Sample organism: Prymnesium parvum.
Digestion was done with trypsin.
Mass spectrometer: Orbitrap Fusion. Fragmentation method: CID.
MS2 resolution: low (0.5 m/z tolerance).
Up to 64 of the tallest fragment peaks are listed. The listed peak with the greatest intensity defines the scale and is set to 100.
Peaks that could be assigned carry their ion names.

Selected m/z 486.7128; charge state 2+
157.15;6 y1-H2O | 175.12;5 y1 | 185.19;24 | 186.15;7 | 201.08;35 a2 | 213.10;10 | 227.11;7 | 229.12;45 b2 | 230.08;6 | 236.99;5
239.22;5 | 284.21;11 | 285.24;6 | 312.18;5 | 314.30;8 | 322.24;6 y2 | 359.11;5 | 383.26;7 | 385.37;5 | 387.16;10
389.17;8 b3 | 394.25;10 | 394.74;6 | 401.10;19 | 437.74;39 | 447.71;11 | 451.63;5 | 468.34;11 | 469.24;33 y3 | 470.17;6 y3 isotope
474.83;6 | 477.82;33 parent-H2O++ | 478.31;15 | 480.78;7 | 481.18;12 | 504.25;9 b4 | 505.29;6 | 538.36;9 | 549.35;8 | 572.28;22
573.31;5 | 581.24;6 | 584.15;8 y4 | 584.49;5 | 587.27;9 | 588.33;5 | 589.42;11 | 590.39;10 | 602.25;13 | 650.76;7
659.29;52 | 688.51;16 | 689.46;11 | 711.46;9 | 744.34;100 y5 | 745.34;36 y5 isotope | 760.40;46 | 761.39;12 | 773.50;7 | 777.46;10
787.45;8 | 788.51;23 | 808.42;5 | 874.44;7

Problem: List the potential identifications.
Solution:
  VEC[Carbamidomethyl]DFFR, 0.99

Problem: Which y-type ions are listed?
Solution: y1, y2, y3, y4 and y5.

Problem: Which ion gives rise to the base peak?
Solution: The signal at m/z 744.34 is annotated y5: the last 5 residues (CDFFR), charge 1+.